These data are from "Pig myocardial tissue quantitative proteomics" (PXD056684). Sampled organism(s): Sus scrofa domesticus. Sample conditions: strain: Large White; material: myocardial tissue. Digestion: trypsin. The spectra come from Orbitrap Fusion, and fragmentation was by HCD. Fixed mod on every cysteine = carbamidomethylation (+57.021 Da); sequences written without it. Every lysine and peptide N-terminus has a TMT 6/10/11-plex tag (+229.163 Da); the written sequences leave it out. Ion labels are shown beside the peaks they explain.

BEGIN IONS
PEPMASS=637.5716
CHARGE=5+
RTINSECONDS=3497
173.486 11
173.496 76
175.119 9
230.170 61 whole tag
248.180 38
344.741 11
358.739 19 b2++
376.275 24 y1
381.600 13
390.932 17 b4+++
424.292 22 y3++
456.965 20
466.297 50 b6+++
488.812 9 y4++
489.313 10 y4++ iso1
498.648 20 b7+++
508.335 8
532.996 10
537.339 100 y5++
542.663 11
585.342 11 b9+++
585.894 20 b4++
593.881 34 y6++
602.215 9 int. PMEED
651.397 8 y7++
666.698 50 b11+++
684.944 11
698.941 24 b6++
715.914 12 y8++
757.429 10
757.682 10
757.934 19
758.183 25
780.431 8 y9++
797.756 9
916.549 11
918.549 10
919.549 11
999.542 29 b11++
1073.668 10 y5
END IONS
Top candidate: KEPKPEPMEEDLPENKK - 99%
Modifications: only the fixed ones; Chemical formula: C128[13C]20H244N27[15N]5O41S; Precursor mass error: -0.6 ppm; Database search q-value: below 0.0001; From protein: Stress-induced-phosphoprotein 1 (STIP1, A0A0B8RZ32); Residues: 207-223; Protein's organism: Sus scrofa; Stretches of unproven order: K1-E2, P3-K4, P5-E6, N15-K16